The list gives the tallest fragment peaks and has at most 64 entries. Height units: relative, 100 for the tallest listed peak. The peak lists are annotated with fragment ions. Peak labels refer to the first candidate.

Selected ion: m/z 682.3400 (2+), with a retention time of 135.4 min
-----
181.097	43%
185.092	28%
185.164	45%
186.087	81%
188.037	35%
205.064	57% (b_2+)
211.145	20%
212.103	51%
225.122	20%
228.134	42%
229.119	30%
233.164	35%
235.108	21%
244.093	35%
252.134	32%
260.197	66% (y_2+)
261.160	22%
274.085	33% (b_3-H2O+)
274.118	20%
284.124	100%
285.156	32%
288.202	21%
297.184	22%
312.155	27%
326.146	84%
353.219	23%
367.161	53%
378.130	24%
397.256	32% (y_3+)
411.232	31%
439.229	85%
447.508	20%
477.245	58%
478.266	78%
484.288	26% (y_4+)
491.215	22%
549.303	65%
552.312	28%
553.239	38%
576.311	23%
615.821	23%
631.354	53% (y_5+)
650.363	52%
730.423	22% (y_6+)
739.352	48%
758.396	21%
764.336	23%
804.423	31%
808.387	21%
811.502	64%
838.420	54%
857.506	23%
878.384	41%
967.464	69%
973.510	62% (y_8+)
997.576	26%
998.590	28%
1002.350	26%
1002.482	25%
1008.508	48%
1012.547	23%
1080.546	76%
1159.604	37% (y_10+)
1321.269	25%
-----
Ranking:
  GM(+15.99)SVDQVFSHIK	0.99
Modified residues: oxidation on M2
Molecular formula: C59H94N16O19S
Precursor mass error: +3.9 ppm
From protein: Peroxiredoxin (CT1747, Q8KBN8)
Position in protein: 67-78
Measured neutral mass: 1362.665 Da
Order not fixed by the main ion series: G1-M2, S3-V4, D5-Q6, I11-K12

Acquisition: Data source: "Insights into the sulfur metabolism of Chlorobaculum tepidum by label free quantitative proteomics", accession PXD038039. Sample source (organism): Chlorobaculum tepidum TLS. Recorded for this sample: material: whole cell lysate; time: 40 hours post incubation. For digestion, trypsin was used. Fragmentation was carried out by HCD.